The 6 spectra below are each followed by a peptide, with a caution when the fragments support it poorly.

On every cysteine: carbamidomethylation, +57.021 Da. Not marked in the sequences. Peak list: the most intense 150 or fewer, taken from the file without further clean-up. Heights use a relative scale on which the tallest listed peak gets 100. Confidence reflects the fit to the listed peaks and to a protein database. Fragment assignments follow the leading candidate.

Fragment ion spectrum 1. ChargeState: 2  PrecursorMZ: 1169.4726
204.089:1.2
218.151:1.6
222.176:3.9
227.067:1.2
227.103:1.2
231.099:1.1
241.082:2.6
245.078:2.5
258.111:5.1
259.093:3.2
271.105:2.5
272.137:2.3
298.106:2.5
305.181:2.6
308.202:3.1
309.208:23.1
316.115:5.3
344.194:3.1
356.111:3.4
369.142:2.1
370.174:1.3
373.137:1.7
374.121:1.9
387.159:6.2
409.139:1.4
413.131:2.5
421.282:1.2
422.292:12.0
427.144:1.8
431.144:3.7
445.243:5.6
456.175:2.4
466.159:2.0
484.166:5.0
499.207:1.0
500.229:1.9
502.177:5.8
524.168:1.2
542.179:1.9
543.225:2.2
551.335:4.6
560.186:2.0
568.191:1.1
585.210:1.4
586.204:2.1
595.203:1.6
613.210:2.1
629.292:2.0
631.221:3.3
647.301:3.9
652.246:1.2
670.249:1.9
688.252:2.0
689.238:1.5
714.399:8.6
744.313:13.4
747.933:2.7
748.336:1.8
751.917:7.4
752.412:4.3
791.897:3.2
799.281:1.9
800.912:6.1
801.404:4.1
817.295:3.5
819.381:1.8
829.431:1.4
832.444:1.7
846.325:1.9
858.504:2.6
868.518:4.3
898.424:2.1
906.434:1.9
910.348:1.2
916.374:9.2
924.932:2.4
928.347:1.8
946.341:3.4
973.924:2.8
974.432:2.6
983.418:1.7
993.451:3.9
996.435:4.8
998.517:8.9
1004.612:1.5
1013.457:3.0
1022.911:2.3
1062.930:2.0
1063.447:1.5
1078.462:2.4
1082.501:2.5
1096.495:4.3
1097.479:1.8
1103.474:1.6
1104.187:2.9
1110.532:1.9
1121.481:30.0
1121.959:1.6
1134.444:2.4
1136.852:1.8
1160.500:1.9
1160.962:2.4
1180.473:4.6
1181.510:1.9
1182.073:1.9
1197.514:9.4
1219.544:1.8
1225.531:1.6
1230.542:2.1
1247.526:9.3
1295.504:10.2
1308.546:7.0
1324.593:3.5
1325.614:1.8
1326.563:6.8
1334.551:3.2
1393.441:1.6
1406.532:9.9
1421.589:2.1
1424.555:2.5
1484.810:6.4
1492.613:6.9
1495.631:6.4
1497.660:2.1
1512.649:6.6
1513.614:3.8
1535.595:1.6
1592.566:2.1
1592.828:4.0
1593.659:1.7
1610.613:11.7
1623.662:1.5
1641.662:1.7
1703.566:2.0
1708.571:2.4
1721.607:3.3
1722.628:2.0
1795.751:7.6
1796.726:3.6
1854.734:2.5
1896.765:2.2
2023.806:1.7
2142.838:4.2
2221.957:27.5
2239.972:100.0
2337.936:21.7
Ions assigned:
mz,ion
218.151,y2
543.225,y5
846.325,y8
272.137,b2
387.159,b3
629.292,b5
744.313,b6
916.374,b8
1134.444,b10
1247.526,b11
1334.551,b12
1421.589,b13
1492.613,b14
1593.659,b15
1795.751,b17
1896.765,b18
344.194,y4-H3PO4
445.243,y5-H3PO4
647.301,y7-H3PO4
748.336,y8-H3PO4
819.381,y9-H3PO4
906.434,y10-H3PO4
993.451,y11-H3PO4
1324.593,y14-H3PO4
1160.962,precursor-NH3²⁺
2337.936,precursor
Assignment: RDDIEDGDSMISSATSDTGS[Phospho]AK
Reliability: likely
Other possibilities: RDDIEDGDSMISSATSDT[Phospho]GSAK (unlikely)

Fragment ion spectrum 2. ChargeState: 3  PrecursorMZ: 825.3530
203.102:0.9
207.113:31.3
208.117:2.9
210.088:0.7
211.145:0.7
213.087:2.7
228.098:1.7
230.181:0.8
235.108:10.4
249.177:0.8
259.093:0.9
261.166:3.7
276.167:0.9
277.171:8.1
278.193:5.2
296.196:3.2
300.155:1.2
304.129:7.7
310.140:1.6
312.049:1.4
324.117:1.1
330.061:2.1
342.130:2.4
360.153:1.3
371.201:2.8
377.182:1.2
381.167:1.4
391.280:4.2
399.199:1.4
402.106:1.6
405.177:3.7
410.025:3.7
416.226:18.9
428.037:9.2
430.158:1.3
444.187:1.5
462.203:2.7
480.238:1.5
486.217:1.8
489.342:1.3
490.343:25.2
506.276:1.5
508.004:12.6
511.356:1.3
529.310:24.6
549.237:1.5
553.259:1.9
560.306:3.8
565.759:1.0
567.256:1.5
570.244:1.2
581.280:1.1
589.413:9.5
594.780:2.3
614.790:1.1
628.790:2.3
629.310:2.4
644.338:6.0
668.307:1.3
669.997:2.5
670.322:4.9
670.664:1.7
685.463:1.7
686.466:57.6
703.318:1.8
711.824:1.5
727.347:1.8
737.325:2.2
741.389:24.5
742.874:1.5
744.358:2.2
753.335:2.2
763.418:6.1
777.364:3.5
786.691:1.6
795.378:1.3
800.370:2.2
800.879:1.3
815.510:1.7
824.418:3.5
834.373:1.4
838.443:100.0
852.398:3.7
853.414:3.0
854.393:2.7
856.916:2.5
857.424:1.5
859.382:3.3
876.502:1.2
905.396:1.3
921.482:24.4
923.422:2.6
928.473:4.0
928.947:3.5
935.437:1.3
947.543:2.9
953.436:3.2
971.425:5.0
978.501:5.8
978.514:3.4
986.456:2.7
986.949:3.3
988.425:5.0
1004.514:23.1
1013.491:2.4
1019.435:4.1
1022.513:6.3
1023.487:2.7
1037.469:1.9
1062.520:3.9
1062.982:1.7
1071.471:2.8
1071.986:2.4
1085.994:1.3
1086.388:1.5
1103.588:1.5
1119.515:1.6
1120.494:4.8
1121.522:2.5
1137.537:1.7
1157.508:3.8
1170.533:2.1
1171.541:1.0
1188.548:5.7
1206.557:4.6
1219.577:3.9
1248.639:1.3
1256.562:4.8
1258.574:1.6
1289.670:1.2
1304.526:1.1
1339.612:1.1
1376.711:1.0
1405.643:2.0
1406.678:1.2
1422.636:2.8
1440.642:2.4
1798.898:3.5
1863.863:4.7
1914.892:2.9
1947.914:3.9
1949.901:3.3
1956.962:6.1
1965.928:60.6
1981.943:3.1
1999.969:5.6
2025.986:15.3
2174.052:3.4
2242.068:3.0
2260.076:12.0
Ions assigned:
mz,ion
416.226,y4
529.310,y5
644.338,y6
741.389,y7
371.201,y7²⁺
838.443,y8
1120.494,y10
1219.577,y11
1405.643,y12
800.370,y14²⁺
856.916,y15²⁺
1914.892,y17
986.456,y18²⁺
235.108,b2
402.106,b3
399.199,y4-NH3
921.482,y9-H3PO4
1022.513,y10-H3PO4
1071.471,y20-H3PO4²⁺
304.129,b3-H3PO4
405.177,b4-H3PO4
462.203,b5-H3PO4
549.237,b6-H3PO4
834.373,b9-H3PO4
971.425,b10-H3PO4
486.217,b10-H3PO4²⁺
1157.508,b11-H3PO4
1256.562,b12-H3PO4
628.790,b12-H3PO4²⁺
207.113,a2
211.145,internal-IP
213.087,internal-PD
310.140,internal-PPD
381.167,internal-GHW
480.238,internal-GHWV
208.117,a2 M+1
857.424,y15²⁺ M+1
986.949,y18²⁺ M+1
Assignment: SFS[Phospho]TGSDLGHWVTT[Phospho]PPDIPGSR
Reliability: probable
Other possibilities: S[Phospho]FSTGSDLGHWVTT[Phospho]PPDIPGSR (unlikely)

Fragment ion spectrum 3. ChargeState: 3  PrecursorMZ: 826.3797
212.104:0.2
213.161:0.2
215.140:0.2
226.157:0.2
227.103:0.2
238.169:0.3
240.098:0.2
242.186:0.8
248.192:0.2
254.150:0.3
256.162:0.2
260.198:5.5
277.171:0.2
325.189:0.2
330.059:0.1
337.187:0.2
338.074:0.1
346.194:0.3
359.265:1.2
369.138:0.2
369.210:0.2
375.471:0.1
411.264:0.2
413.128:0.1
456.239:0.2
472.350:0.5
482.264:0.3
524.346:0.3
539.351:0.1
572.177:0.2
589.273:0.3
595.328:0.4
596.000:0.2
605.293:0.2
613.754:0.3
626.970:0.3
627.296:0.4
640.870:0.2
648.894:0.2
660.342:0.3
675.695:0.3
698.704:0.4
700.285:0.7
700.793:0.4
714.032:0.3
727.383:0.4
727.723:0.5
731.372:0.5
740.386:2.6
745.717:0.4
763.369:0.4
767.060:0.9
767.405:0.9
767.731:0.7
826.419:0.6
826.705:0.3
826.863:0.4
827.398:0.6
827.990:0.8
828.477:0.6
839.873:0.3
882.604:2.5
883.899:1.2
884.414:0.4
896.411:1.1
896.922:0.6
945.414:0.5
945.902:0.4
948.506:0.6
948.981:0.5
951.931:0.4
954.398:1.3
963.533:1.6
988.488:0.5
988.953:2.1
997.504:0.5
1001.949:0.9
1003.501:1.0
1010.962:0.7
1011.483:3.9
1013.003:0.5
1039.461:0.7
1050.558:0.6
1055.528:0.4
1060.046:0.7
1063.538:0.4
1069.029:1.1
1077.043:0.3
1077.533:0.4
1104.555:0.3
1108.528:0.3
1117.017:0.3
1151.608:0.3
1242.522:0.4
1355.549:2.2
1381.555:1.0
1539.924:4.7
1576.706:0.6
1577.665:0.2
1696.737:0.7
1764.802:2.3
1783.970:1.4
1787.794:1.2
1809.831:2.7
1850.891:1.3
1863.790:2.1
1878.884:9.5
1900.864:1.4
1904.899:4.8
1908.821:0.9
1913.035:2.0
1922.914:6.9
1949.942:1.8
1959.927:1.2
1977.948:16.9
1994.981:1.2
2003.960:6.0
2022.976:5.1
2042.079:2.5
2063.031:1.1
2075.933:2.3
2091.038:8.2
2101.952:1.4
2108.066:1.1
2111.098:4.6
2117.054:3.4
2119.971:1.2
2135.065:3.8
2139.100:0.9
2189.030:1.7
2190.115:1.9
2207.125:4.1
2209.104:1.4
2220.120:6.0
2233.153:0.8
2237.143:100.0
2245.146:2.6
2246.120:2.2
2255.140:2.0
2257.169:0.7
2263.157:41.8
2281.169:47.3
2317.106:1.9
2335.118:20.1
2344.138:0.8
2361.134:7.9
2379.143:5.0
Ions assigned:
mz,ion
260.198,y2
359.265,y3
472.350,y4
882.604,y8
648.894,y11²⁺
1539.924,y13
1913.035,y16
2042.079,y17
242.186,y2-H2O
948.506,y16-NH3²⁺
2111.098,y18-H3PO4
338.074,b3-H3PO4
954.398,b16-H3PO4²⁺
2119.971,b18-H3PO4
1117.017,b19-H3PO4²⁺
Assignment: T[Phospho]SS[Phospho]EEEDSRREEPSLLLVLK
Reliability: unlikely
Other possibilities: T[Phospho]S[Phospho]SEEEDSRREEPSLLLVLK (unlikely); TS[Phospho]S[Phospho]EEEDSRREEPSLLLVLK (unlikely)

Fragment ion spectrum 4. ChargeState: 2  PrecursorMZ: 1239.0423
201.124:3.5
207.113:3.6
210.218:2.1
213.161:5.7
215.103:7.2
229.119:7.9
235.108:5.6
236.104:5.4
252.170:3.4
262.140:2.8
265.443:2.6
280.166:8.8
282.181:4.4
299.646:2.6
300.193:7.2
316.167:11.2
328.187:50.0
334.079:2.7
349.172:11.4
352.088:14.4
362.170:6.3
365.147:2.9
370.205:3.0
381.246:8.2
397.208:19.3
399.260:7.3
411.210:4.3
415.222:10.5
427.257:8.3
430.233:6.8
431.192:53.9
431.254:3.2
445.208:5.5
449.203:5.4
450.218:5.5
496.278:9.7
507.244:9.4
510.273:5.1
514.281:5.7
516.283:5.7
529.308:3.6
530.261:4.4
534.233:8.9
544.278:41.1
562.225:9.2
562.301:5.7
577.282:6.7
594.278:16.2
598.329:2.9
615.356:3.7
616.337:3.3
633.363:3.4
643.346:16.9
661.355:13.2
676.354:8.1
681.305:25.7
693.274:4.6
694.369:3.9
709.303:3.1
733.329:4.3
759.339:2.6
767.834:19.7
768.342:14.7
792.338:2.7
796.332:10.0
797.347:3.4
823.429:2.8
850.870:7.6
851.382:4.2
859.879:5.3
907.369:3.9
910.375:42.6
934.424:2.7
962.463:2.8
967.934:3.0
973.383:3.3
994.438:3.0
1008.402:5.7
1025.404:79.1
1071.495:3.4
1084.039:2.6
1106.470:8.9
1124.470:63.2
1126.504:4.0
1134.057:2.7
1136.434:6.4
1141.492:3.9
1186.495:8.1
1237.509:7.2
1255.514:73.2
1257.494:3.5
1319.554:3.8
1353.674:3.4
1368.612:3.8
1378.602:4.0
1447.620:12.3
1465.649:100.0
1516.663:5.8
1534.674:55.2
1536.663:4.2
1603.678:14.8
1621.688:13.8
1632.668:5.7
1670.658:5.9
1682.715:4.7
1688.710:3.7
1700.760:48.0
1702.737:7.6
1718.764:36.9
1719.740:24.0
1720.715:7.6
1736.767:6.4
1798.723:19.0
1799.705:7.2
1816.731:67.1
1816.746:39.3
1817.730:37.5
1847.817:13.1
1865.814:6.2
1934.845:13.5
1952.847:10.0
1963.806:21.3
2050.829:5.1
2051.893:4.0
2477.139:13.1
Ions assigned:
mz,ion
262.140,y2
349.172,y3
450.218,y4
507.244,y5
594.278,y6
681.305,y7
796.332,y8
910.375,y9
1025.404,y10
1124.470,y11
1255.514,y12
1368.612,y13
1465.649,y14
733.329,y14²⁺
1816.731,y17
1963.806,y18
2050.829,y19
215.103,b2
328.187,b3
427.257,b4
661.355,b6
1106.470,y11-H2O
1534.674,y15-H3PO4
767.834,y15-H3PO4²⁺
1621.688,y16-H3PO4
1718.764,y17-H3PO4
1798.723,y17-H2O
1799.705,y17-NH3
859.879,y17-H3PO4²⁺
496.278,b5-H2O
643.346,b6-H2O
994.438,b9-H2O
1865.814,b17-H2O
1952.847,b18-H2O
300.193,a3
399.260,a4
633.363,a6
201.124,internal-DL-CO
207.113,internal-SF-CO
213.161,internal-LV
229.119,internal-DL
235.108,internal-SF
334.079,internal-PSS[Phospho]-H2O
352.088,internal-PSS[Phospho]
415.222,internal-DLVS
562.225,internal-PSS[Phospho]PI
693.274,internal-PSS[Phospho]PIM
768.342,y15-H3PO4²⁺ M+1
1817.730,y17 M+1
Assignment: VDLVSFPSS[Phospho]PIMVDNDSSGTSDK
Reliability: confident

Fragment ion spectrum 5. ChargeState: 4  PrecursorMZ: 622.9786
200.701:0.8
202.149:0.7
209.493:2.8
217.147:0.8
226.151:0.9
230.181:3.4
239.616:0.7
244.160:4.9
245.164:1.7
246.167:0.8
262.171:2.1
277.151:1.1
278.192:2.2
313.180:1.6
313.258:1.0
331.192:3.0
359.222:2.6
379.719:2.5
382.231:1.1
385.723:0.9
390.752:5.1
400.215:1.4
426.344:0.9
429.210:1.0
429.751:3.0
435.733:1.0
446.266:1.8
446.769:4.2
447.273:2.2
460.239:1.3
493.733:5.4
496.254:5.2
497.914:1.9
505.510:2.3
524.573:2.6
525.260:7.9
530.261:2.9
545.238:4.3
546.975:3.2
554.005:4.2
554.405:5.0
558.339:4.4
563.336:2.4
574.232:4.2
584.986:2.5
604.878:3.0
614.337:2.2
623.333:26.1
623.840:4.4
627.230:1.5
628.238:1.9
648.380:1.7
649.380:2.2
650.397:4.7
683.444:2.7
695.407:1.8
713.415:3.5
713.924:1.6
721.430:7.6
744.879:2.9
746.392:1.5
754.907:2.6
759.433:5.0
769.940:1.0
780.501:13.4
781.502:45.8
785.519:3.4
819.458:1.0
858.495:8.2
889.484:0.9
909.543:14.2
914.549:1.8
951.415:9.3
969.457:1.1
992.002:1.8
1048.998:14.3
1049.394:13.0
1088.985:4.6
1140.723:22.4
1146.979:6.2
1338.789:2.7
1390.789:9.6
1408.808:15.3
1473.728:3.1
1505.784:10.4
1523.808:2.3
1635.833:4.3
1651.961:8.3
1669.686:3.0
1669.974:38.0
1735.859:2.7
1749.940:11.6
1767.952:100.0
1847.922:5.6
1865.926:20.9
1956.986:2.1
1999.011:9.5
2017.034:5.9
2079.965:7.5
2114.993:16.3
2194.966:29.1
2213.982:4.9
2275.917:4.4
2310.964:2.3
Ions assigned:
mz,ion
460.239,y4
627.230,y5
1049.394,b10
Assignment: HASSSDDFSDFSDDSDFS[Phospho]PSEK
Reliability: possible

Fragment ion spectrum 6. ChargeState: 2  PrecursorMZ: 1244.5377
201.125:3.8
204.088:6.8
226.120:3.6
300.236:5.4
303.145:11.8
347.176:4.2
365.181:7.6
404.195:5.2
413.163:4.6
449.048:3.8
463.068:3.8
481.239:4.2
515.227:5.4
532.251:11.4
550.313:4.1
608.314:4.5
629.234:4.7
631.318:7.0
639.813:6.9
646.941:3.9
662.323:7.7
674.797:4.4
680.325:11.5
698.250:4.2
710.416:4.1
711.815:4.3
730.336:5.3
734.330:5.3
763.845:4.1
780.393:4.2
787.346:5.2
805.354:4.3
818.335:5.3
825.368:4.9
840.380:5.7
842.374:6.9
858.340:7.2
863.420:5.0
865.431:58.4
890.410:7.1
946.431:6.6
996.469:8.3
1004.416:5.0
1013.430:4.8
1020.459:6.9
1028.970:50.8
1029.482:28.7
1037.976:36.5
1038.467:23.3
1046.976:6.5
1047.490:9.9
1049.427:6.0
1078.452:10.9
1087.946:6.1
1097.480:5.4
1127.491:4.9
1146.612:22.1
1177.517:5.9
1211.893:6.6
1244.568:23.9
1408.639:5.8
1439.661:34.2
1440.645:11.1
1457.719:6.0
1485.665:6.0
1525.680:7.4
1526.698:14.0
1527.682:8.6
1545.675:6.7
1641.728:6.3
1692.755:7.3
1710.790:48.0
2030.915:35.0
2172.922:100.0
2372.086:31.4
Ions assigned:
mz,ion
303.145,y2
404.195,y3
532.251,y4
631.318,y5
865.431,y7
996.469,y8
1127.491,y9
1439.661,y12
1526.698,y13
763.845,y13²⁺
1710.790,y15
2172.922,y19
201.125,b2
1049.427,b10
515.227,y4-NH3
711.815,y12-NH3²⁺
1692.755,y15-H2O
890.410,y16-H3PO4²⁺
1037.976,y19-H3PO4²⁺
1078.452,y19-NH3²⁺
680.325,b7-H3PO4
1525.680,b15-H3PO4
Assignment: LSDPPTS[Phospho]PSSPSQMMPHVQTHF
Reliability: probable

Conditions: The sample under study is from Homo sapiens. The study asks why CD22BBz CAR T-cells respond poorly to antigen-low leukemia, using SILAC phosphoproteomics. CD22BBz CAR Jurkat cells were co-incubated for 15 minutes with NALM6 cells expressing wild-type or low CD22. Heavy and light CAR-Jurkat cells were mixed per replicate, with label-flip in two of four replicates. Digestion protease: trypsin. Instrument | Q Exactive HF-X. Fragment peaks have been charge-reduced to 1+ wherever their charge could be determined.